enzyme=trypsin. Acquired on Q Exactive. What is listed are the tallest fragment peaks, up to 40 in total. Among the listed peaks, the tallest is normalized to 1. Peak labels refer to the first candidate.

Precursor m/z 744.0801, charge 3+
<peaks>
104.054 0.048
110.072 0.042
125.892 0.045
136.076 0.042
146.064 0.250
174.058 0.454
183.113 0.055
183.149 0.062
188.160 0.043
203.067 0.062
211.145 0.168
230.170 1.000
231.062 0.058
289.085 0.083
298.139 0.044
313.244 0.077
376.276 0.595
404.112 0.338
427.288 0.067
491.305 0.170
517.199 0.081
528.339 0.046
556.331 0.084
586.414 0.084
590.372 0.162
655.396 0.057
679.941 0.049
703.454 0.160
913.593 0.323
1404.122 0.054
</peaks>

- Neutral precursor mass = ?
  That works out to 2229.218 Da: (m/z − 1.00728) × 3.

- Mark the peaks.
  y1	376.276
y2	491.305
y3	590.372
y4	703.454
y6	913.593
b1	174.058
b2	289.085
b3	404.112
b4	517.199
a1	146.064
int PL-CO	183.149
int DD-CO	203.067
int PL	211.145
int DD	231.062
M immonium	104.054
whole tag	230.170

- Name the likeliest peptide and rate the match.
  [+42.0106]-MDDIQVESK[+229.1629]PLIVDK[+229.1629]
Reliability: very strong

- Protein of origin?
  Protein NDRG1a isoform X1 (ndrg1a, A0AC58HZ95), residues 1 to 15.

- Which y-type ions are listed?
  y1, y2, y3, y4 and y6.